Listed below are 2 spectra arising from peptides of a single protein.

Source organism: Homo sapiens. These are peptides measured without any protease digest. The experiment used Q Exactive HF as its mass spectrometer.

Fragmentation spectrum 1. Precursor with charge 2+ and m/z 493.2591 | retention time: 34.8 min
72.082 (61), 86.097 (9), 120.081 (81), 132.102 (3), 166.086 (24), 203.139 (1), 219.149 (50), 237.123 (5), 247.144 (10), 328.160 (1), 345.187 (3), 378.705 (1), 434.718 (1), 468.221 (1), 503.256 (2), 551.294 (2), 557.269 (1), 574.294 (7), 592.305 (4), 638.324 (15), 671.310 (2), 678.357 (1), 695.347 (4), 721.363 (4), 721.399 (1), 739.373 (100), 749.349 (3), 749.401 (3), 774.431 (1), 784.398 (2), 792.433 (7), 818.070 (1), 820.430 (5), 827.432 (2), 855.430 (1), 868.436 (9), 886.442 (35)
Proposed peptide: VFTSRSAAF
Reliability: 0.99
Could also be: none
Peaks accounted for:
imm(V): 72.08
imm(F): 120.08
y(1): 166.09
a(2): 219.15
y(2): 237.12
b(2): 247.14
TSR internal: 345.19
y(8)-H2O^2+: 434.72
y(5): 551.29
b(5)-NH3: 574.29
y(6): 638.32
b(6): 678.36
y(7)-H2O: 721.36
a(7): 721.40
y(7): 739.37
b(7): 749.40
a(8): 792.43
b(8): 820.43
y(8)-H2O: 868.44
y(8): 886.44

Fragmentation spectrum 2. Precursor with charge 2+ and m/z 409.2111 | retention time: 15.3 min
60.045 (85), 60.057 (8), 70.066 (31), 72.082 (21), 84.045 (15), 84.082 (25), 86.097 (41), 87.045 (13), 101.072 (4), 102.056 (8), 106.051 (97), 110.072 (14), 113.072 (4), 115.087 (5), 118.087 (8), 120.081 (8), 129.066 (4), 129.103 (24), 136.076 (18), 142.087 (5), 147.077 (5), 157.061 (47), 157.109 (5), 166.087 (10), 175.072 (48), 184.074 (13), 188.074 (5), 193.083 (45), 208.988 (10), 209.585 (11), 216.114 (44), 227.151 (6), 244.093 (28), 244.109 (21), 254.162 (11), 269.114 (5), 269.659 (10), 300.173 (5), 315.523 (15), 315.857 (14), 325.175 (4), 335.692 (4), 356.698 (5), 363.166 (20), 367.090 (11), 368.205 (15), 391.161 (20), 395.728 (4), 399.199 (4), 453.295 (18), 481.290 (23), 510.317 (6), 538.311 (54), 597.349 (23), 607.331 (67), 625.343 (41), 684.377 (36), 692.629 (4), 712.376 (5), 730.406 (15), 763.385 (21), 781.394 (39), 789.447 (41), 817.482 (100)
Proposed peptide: RPGGLGSSS
Reliability: 0.99
Could also be: none
Peaks accounted for:
imm(S): 60.05
imm(P): 70.07
imm(L/I): 86.10
y(1): 106.05
y(2)-H2O: 175.07
y(2): 193.08
b(2): 254.16
b(6)^2+: 269.66
b(4): 368.21
a(5): 453.30
b(5): 481.29
a(6): 510.32
b(6): 538.31
a(7): 597.35
b(7)-H2O: 607.33
b(7): 625.34
a(8): 684.38
b(8): 712.38

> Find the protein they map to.
Keratin, type II cytoskeletal 7 (KRT7, P08729).

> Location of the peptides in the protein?
VFTSRSAAF (9-17), RPGGLGSSS (30-38).

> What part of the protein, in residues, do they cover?
Of the 469 residues in the protein, the peptides cover 18, or 4%.